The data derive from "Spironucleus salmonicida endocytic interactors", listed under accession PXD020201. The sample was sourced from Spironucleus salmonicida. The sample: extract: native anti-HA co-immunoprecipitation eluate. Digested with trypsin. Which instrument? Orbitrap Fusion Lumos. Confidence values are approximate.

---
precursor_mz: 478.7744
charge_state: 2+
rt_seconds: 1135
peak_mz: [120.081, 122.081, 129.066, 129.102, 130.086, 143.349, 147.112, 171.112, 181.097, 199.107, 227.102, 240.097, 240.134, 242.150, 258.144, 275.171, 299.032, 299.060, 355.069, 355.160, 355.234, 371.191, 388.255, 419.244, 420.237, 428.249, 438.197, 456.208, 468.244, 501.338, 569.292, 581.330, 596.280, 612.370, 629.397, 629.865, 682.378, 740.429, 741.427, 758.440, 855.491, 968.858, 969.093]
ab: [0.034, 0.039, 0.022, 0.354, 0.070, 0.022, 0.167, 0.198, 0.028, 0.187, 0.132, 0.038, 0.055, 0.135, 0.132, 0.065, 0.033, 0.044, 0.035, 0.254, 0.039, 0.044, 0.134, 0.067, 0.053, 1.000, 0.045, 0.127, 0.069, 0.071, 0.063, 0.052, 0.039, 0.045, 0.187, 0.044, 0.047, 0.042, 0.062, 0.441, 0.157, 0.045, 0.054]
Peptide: TPEQILQK (confidence 0.99)
Modifications: none | Calculated monoisotopic mass: 955.5338 Da | Precursor mass error: +0.4 ppm | Explained intensity: 88% | Protein: Transcription factor, CAP family protein (SS50377_18553, V6LNE8) | Position in protein: 97-104 | Observed mass: 955.534 Da
Peak identities: 147.112 (y1) | 275.171 (y2) | 388.255 (y3) | 501.338 (y4) | 629.397 (y5) | 758.440 (y6) | 855.491 (y7) | 428.249 (y7^2+) | 199.107 (b2) | 456.208 (b4) | 569.292 (b5) | 682.378 (b6) | 129.102 (y1-H2O) | 130.086 (y1-NH3) | 258.144 (y2-NH3) | 612.370 (y5-NH3) | 740.429 (y6-H2O) | 419.244 (y7-H2O^2+) | 181.097 (b2-H2O) | 438.197 (b4-H2O) | 171.112 (a2) | 227.102 (PE internal) | 242.150 (QI internal) | 355.160 (PEQ internal) | 355.234 (QIL internal) | 371.191 (EQI internal) | 468.244 (PEQI internal) | 581.330 (PEQIL internal)